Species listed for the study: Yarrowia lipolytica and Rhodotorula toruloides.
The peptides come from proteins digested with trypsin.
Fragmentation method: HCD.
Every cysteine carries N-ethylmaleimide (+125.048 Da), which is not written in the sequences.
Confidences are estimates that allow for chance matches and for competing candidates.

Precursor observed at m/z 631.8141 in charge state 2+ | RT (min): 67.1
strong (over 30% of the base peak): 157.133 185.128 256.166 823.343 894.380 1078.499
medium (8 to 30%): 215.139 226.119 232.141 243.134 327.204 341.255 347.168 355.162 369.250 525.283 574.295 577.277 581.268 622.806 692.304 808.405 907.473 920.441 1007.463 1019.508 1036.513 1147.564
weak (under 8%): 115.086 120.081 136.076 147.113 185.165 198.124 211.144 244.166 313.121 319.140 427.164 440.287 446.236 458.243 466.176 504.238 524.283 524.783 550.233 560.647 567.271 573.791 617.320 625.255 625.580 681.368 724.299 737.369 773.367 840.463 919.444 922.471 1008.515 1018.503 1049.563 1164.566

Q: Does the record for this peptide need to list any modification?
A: Yes. To be listed: deamidation on N10.

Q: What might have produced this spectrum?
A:
* ALAIAMDMVN(deam)GR	99%

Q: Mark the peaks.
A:
157.13	a2
185.13	b2
232.14	y2
256.17	b3
341.26	a4
347.17	y3
369.25	b4
440.29	b5
446.24	y4
504.24	y9^2+
577.28	y5
622.81	parent-18^2+
692.30	y6
823.34	y7
894.38	y8
1007.46	y9
1078.50	y10

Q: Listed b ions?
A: b2, b3, b4 and b5.